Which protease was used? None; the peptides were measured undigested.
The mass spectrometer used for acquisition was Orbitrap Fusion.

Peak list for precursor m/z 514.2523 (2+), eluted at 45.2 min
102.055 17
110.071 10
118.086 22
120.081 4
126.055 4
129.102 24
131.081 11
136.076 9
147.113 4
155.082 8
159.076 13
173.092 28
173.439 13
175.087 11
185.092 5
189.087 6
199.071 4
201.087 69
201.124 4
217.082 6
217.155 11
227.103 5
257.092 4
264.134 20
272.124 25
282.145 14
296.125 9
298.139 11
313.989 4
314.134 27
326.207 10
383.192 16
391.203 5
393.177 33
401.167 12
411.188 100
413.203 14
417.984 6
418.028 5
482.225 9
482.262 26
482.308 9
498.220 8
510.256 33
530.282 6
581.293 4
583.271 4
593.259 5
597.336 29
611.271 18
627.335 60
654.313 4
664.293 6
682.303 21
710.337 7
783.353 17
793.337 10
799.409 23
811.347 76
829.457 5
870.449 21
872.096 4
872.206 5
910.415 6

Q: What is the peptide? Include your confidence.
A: AEAEPPSEVV
Confidence: 0.99
Also possible: none found

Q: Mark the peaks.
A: [(102.055, "immonium E"), (118.086, "y1"), (173.092, "a2"), (201.087, "b2"), (217.155, "y2"), (264.134, "internal PPS-H2O"), (272.124, "b3"), (282.145, "internal PPS"), (296.125, "internal PSE-H2O"), (298.139, "internal AEP"), (314.134, "internal PSE"), (401.167, "b4"), (411.188, "internal EPPS"), (413.203, "internal PSEV"), (498.220, "b5"), (510.256, "internal PPSEV"), (530.282, "y5"), (627.335, "y6"), (654.313, "a7"), (664.293, "b7-H2O"), (682.303, "b7"), (783.353, "a8"), (793.337, "b8-H2O"), (811.347, "b8"), (910.415, "b9")]

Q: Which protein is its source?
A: Exosome complex component RRP45 (EXOSC9, Q06265), residues 317 to 326.

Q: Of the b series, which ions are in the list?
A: b2, b3, b4, b5, b7, b8 and b9.

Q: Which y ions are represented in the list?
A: y1, y2, y5 and y6.